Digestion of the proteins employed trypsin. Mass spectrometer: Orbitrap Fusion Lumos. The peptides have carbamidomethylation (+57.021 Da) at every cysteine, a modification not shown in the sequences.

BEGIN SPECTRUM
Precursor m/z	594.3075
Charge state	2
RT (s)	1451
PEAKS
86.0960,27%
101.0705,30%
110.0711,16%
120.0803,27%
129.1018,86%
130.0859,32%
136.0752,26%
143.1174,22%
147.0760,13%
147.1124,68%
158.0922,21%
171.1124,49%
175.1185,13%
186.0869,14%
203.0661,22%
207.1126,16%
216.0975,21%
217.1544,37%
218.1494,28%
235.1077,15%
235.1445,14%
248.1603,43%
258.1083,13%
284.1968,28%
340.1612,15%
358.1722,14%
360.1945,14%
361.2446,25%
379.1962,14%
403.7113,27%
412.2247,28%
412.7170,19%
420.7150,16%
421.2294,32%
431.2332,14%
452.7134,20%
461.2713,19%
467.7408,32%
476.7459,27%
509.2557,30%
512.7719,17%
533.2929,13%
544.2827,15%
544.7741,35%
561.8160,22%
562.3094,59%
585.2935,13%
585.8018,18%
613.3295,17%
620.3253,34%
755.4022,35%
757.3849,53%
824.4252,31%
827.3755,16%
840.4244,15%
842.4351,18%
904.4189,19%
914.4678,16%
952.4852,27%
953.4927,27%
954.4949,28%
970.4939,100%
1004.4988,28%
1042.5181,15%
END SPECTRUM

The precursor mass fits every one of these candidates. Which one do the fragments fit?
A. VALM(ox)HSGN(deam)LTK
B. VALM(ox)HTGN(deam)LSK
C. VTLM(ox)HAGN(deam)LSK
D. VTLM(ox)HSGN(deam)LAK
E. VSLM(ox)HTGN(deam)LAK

A, namely VALM(ox)HSGN(deam)LTK.

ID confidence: 98%
Matched peaks:
86.0960 → immonium L/I
110.0711 → immonium H
129.1018 → y1-H2O
130.0859 → y1-NH3
143.1174 → a2
147.1124 → y1
171.1124 → b2
248.1603 → y2
284.1968 → b3
361.2446 → y3
379.1962 → y7^2
420.7150 → y8-CH4SO^2
431.2332 → b4
452.7134 → y8^2
509.2557 → y9^2
512.7719 → y10-CH4SO^2
533.2929 → y5
544.7741 → y10^2
562.3094 → p-CH4SO^2
620.3253 → y6
757.3849 → y7
827.3755 → b8
840.4244 → y8-CH4SO
904.4189 → y8